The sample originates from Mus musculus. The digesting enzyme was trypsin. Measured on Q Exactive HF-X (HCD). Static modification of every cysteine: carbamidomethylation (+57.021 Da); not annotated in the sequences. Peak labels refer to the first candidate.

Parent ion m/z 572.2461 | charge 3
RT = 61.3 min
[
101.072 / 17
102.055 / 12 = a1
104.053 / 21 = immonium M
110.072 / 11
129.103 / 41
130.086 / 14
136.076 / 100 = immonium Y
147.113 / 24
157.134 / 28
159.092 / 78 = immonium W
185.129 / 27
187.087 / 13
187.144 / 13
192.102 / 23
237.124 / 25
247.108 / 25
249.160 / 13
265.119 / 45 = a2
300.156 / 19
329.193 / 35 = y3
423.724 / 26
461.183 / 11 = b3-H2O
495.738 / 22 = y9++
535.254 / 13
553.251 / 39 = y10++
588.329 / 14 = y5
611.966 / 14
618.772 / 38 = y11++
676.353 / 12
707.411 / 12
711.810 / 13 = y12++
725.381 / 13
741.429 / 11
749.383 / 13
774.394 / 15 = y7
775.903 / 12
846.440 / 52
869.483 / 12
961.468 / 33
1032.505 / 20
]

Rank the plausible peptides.
EYWMDSEGEMKPGR
Confidence: very strong, 99%

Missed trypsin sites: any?
There are none.